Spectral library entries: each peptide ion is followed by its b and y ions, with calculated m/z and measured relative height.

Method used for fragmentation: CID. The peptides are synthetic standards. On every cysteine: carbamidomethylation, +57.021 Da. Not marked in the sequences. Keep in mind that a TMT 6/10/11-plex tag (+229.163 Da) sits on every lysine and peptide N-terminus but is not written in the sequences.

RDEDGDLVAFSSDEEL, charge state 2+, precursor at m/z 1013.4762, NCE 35
{386.2713, 3} b1+;{501.2982, 10} b2+;{565.2880, 7} b8++;{592.2460, 1} y5+;{600.8065, 14} b9++;{630.3409, 3} b3+;{674.3408, 12} b10++;{679.2781, 5} y6+;{717.8568, 8} b11++;{745.3678, 54} b4+
{761.3727, 5} b12++;{802.3893, 6} b5+;{818.8862, 100} b13++;{826.3465, 6} y7+;{883.4075, 40} b14++;{897.3836, 10} y8+;{917.4162, 60} b6+;{947.9288, 52} b15++;{996.4520, 8} y9+;{1030.5002, 10} b7+
{1109.5361, 6} y10+;{1129.5687, 35} b8+;{1200.6058, 17} b9+;{1281.5845, 4} y12+;{1347.6742, 16} b10+;{1434.7063, 2} b11+;{1525.6541, 1} y14+;{1636.7653, 2} b13+;{1765.8079, 1} b14+

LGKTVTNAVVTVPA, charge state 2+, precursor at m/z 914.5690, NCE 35
{622.3923, 8} b8++;{671.9266, 42} b9++;{721.4608, 58} b10++;{771.9846, 65} b11++;{821.5188, 100} b12++;{870.0452, 15} b13++

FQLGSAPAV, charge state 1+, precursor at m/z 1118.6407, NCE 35
{377.2386, 3} b1+;{505.2972, 11} b2+;{618.3813, 13} b3+;{675.4027, 12} b4+;{742.4094, 1} y8+;{762.4348, 42} b5+;{833.4719, 100} b6+;{930.5247, 3} b7+;{1001.5618, 15} b8+

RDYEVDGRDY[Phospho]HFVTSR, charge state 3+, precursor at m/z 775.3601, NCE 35
{363.1987, 4} y3+;{386.2713, 3} b1+;{397.2057, 1} b4++;{462.2671, 2} y4+;{495.2157, 2} y7++;{501.2982, 8} b2+;{504.2534, 21} b6++;{609.3355, 4} y5+;{610.8147, 24} b8++;{630.7797, 2} y9++
{659.2904, 100} y10++;{664.3616, 2} b3+;{668.3282, 12} b9++;{716.8039, 4} y11++;{746.3944, 4} y6+;{766.3381, 6} y12++;{789.8430, 1} b10++;{793.4042, 7} b4+;{858.3724, 3} b11++;{892.4726, 3} b5+
{912.3911, 17} y14++;{931.9067, 2} b12++;{969.9045, 5} y15++;{981.4409, 3} b13++;{989.4241, 14} y7+;{1007.4995, 50} b6+;{1031.9647, 2} b14++;{1064.5210, 1} b7+;{1075.4807, 2} b15++;{1104.4510, 3} y8+
{1220.6221, 1} b8+;{1317.5736, 4} y10+

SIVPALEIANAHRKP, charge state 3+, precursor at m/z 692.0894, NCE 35
{315.2184, 1} y3++;{317.2022, 14} b1+;{383.7479, 6} y4++;{419.2664, 4} y5++;{430.2863, 26} b2+;{473.3285, 17} y2+;{476.2879, 3} y6++;{511.8065, 7} y7++;{529.3547, 49} b3+;{568.3485, 61} y8++
{626.4075, 14} b4+;{629.4296, 14} y3+;{632.8698, 12} y9++;{697.4446, 13} b5+;{723.4193, 3} b12++;{724.9304, 12} y11++;{766.4885, 12} y4+;{773.4568, 100} y12++;{801.4699, 20} b13++;{810.5287, 13} b6+
{822.9910, 33} y13++;{837.5256, 7} y5+;{879.5330, 25} y14++;{939.5712, 35} b7+;{951.5685, 30} y6+;{980.0988, 13} b14++;{1022.6057, 13} y7+;{1052.6553, 4} b8+;{1123.6924, 3} b9+;{1135.6897, 4} y8+
{1237.7354, 3} b10+;{1264.7323, 3} y9+;{1308.7725, 3} b11+;{1545.9062, 6} y12+

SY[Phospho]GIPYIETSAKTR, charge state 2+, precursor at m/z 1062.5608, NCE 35
{317.2022, 2} b1+;{560.2319, 3} b2+;{617.2534, 18} b3+;{633.4245, 5} y3+;{649.3693, 2} y9++;{697.8957, 7} y10++;{704.4617, 6} y4+;{730.3374, 52} b4+;{782.9484, 2} y12++;{791.4937, 9} y5+
{827.3902, 1} b5+;{892.5413, 25} y6+;{904.4633, 2} y13++;{924.9811, 3} b12++;{975.5049, 6} b13++;{990.4535, 14} b6+;{1021.5839, 27} y7+;{1103.5376, 9} b7+;{1134.6680, 14} y8+;{1232.5802, 13} b8+
{1297.7313, 4} y9+;{1333.6278, 2} b9+;{1394.7841, 100} y10+;{1507.8682, 3} y11+;{1564.8896, 5} y12+;{1807.9193, 2} y13+;{1848.9548, 2} b12+;{1950.0026, 1} b13+

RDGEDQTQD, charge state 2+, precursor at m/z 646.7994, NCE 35
{262.1034, 4} y2+;{344.1848, 6} b4++;{363.1510, 4} y3+;{386.2713, 3} b1+;{401.6983, 73} b5++;{465.7276, 14} b6++;{491.2096, 11} y4+;{501.2982, 36} b2+;{516.2514, 11} b7++;{558.3197, 17} b3+
{580.2807, 58} b8++;{606.2366, 15} y5+;{687.3623, 6} b4+;{792.3006, 8} y7+;{802.3893, 100} b5+;{930.4478, 5} b6+;{1031.4955, 4} b7+

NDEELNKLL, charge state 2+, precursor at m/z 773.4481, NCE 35
{344.2131, 8} b1+;{358.7470, 1} y4++;{459.2401, 33} b2+;{479.8104, 1} y6++;{544.3317, 2} y7++;{588.2827, 10} b3+;{601.8452, 2} y8++;{602.4438, 9} y3+;{651.3587, 67} b7++;{707.9008, 100} b8++
{716.4868, 34} y4+;{717.3253, 33} b4+;{829.5709, 17} y5+;{830.4093, 13} b5+;{944.4523, 8} b6+;{958.6135, 14} y6+;{1087.6560, 28} y7+;{1202.6830, 6} y8+

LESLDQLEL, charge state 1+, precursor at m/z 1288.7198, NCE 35
{472.2969, 11} b2+;{559.3289, 10} b3+;{672.4130, 12} b4+;{787.4399, 100} b5+;{915.4985, 61} b6+;{1028.5825, 69} b7+;{1157.6251, 99} b8+

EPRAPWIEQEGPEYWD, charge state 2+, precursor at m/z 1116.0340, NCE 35
{359.2128, 14} b1+;{483.1874, 2} y3+;{604.8349, 9} b8++;{612.2300, 5} y4+;{668.8642, 11} b9++;{683.4038, 7} b4+;{709.2828, 100} y5+;{733.3855, 27} b10++;{761.8962, 11} b11++;{766.3043, 14} y6+
{780.4565, 2} b5+;{810.4226, 9} b12++;{874.9439, 88} b13++;{888.4048, 2} y14++;{895.3469, 2} y7+;{936.9312, 4} y15++;{956.4756, 82} b14++;{966.5359, 8} b6+;{1023.4054, 4} y8+;{1049.5153, 46} b15++
{1079.6199, 19} b7+;{1152.4480, 1} y9+;{1208.6625, 23} b8+;{1265.5321, 2} y10+;{1336.7211, 13} b9+;{1465.7637, 33} b10+;{1522.7852, 12} b11+;{1548.6642, 3} y12+;{1619.7013, 2} y13+;{1748.8805, 3} b13+
{1872.8551, 24} y15+;{1911.9438, 1} b14+

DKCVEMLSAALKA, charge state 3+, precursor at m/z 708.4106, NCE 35
{345.1971, 13} b1+;{431.7465, 9} b3++;{447.3128, 32} y2+;{481.2807, 9} b4++;{545.8020, 55} b5++;{560.3969, 36} y3+;{611.3222, 98} b6++;{631.4340, 40} y4+;{667.8643, 100} b7++;{711.3883, 13} y11++
{746.8989, 45} b9++;{782.4174, 79} b10++;{789.5032, 47} y6+;{838.9594, 28} b11++;{890.0173, 21} y12++;{902.5872, 17} y7+;{961.5541, 4} b4+;{1033.6277, 9} y8+;{1090.5967, 4} b5+;{1162.6703, 4} y9+
{1221.6372, 2} b6+;{1261.7388, 2} y10+